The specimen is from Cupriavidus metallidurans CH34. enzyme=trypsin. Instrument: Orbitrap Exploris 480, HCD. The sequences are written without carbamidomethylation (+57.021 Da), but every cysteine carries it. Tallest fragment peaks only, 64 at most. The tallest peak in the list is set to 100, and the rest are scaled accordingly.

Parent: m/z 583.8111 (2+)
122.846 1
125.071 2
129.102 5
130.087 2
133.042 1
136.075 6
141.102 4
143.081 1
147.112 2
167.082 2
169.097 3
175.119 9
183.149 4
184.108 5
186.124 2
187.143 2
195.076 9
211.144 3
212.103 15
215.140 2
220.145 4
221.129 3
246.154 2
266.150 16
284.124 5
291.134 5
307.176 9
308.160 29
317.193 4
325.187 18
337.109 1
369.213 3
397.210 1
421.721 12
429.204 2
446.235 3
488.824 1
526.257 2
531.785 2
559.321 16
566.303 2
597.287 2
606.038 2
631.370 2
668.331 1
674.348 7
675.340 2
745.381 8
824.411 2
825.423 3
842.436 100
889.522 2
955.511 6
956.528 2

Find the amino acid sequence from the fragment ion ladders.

For precursor m/z 583.8111 and charge 2+: neutral mass 1165.608 Da.

y series, C-terminal residue first, counted from water plus a proton (19.018):
y1 175.119: +156.101 = R
y2 246.154: +71.035 = A
y3 317.193: +71.039 = A
y4 446.235: +129.042 = E
y5 559.321: +113.086 = L/I
y6 674.348: +115.027 = D
y7 745.381: +71.033 = A
y8 842.436: +97.055 = P
Subtracting the last y ion from MH+: 324.18 = residues left unassigned

From the N-terminus, the b series, with one proton (1.007) as its origin:
b2 212.103: +211.096 = perhaps N + P (order unknown)
b3 325.187: +113.084 = L/I

Partial sequence: (211.096 Da)LPADLEAAR. L = Leu or Ile.

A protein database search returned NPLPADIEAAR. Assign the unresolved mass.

The gap of 211.096 is NP, calculated 211.096.
The peptide's calculated mass is 1165.609 Da.

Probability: 0.99
Ion assignments: 175.119 [y1 +R], 246.154 [y2 +A], 317.193 [y3 +A], 446.235 [y4 +E], 559.321 [y5 +I], 674.348 [y6 +D], 745.381 [y7 +A], 842.436 [y8 +P], 421.721 [y8²⁺], 212.103 [b2 +NP], 325.187 [b3 +L], 195.076 [b2-NH3], 307.176 [b3-H2O], 308.160 [b3-NH3], 184.108 [a2], 141.102 [internal PA-CO], 143.081 [internal AA], 169.097 [internal PA], 183.149 [internal PL-CO], 211.144 [internal PL], 284.124 [internal PAD], 397.210 [internal LPAD], 597.287 [internal PADIEA]